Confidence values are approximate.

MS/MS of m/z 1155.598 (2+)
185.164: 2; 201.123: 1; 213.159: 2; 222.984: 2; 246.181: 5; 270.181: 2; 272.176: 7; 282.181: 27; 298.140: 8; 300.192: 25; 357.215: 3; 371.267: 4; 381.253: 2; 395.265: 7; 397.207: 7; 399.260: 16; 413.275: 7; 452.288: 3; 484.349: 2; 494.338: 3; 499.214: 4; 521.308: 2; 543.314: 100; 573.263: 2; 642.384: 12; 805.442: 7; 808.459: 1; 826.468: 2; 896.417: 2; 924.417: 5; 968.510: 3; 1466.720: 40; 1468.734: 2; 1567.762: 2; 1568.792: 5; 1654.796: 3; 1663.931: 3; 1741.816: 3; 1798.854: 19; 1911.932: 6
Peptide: VSIVLGSSTPTNGEYYVPAEVK
Confidence: 99%
Formula: C104H164N24O35 | Intensity explained: 88% | Bond coverage: 12 of 21 | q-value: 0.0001 | Protein match: Putative blue (Type 1) copper domain protein (NVIE_003430, A0A060HCS4) | Residues: 335-356 | Taxon: Nitrososphaera viennensis
Assignments:
185.164	IV-CO internal
201.123	SI internal
213.159	IV internal
246.181	y2
270.181	VLG internal
282.181	b3-H2O
298.140	PAE internal
300.192	b3
357.215	y3-H2O
371.267	a4
381.253	b4-H2O
397.207	VPAE internal
399.260	b4
413.275	SIVL internal
494.338	b5-H2O
499.214	PTNGE internal
543.314	y5
642.384	y6
805.442	y7
826.468	b9-H2O
968.510	y8
1466.720	y13
1567.762	y14
1654.796	y15
1741.816	y16
1798.854	y17
1911.932	y18

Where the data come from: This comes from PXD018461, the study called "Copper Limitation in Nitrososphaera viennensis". Origin (species): Nitrososphaera viennensis EN76. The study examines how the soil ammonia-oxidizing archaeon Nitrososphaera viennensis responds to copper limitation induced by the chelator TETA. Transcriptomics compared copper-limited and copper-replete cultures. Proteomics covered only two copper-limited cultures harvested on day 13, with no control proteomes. Sample conditions: strain: EN76; material: cells; treatment: copper limitation (TETA chelator); time: 13 days; extract: TRIzol protein extract. enzyme=trypsin. Note that the instrument was Q Exactive Plus. Peaks come from MaxQuant's processed lists, in which most multiply charged fragments are given as 1+.